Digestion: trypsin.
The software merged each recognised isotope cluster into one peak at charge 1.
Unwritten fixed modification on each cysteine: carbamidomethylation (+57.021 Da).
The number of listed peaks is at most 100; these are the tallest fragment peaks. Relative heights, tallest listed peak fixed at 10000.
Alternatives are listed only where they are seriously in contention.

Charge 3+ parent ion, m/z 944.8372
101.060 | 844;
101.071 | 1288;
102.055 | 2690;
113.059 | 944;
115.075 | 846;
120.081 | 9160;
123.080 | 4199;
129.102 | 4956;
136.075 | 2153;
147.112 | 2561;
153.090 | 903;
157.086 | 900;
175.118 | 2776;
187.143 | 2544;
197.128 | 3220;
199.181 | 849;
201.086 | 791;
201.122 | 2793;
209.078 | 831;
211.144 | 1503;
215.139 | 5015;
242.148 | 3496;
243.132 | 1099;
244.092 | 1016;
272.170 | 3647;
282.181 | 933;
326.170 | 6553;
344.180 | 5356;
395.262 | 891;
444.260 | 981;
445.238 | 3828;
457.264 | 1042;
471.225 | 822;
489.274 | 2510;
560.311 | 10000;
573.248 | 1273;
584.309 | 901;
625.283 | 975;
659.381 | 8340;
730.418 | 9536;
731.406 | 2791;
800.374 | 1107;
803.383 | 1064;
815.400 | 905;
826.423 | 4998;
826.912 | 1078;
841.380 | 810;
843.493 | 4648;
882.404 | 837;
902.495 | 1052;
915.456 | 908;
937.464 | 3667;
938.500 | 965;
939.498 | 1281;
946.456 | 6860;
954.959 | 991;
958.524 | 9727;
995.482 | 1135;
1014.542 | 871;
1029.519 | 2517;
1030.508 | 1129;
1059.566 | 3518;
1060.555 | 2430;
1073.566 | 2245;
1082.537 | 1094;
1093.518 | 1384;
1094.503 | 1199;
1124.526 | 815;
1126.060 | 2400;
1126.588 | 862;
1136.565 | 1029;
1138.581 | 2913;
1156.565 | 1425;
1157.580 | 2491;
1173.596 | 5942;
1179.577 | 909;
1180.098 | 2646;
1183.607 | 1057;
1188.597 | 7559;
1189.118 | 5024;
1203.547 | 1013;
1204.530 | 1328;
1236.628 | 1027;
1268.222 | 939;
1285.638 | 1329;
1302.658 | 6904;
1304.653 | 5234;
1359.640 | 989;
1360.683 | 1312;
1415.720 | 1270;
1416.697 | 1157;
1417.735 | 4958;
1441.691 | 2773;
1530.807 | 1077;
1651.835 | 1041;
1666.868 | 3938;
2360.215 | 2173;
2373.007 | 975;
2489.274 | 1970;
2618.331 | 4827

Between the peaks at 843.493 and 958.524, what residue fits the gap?
Here the gap is 115.031, a match for aspartate (D) with its residue mass of 115.027.

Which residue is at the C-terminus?
Arginine [R].

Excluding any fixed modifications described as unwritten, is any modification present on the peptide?
No.

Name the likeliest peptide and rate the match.
ITELTEENVKFIIENTDLAVANSIR [99%]

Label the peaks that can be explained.
E immonium = 102.055; F immonium = 120.081; y1 = 175.118; a2 = 187.143; b2-18 = 197.128; int SI = 201.122; b2 = 215.139; int AVA = 242.148; int EL = 243.132; int EN = 244.092; b3-18 = 326.170; b3 = 344.180; b4 = 457.264; y4 = 489.274; y5 = 560.311; y6 = 659.381; y7 = 730.418; y8 = 843.493; y16^2+ = 902.495; y9 = 958.524; b17^2+ = 995.482; b9 = 1029.519; y10 = 1059.566; y19^2+ = 1073.566; y11-17 = 1156.565; b10 = 1157.580; y11 = 1173.596; y21-17^2+ = 1180.098; y21^2+ = 1188.597; y22-17^2+ = 1236.628; y12-17 = 1285.638; y12 = 1302.658; b11 = 1304.653; y13 = 1415.720; b12 = 1417.735; b13 = 1530.807; y22 = 2489.274; y23 = 2618.331

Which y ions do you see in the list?
y1, y4, y5, y6, y7, y8, y9, y10, y11, y12, y13, y16, y19, y21, y22 and y23.

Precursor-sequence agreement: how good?
Error in ppm: -0.7 (calculated m/z 944.8378).

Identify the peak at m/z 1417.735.
m/z 1417.735 is due to b12, that is, the first 12 residues (ITELTEENVKFI), charge 1+.